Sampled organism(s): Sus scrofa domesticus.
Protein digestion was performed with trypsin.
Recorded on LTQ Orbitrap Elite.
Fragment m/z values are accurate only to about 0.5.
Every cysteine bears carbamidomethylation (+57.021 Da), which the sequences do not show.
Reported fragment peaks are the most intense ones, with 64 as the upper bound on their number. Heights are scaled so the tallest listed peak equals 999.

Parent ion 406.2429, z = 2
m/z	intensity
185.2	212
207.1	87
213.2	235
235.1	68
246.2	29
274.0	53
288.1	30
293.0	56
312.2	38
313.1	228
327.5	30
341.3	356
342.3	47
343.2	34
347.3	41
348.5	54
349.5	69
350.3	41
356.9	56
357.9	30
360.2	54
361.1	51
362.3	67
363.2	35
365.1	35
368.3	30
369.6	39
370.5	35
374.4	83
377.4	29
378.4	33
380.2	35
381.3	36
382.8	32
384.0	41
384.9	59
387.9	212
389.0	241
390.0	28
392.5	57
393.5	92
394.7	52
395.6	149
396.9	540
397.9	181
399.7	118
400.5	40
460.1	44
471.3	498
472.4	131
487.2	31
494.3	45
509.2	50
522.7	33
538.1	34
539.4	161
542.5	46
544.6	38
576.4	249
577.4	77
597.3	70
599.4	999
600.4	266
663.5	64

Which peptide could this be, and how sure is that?
VLGAPAGAR, 0.99

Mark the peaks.
185.2 a2; 213.2 b2; 246.2 y2; 341.3 b4; 374.4 y4; 396.9 p-H2O²⁺; 471.3 y5; 472.4 y5 iso1; 599.4 y7; 600.4 y7 iso1

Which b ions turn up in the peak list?
b2 and b4.

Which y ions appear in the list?
y2, y4, y5 and y7.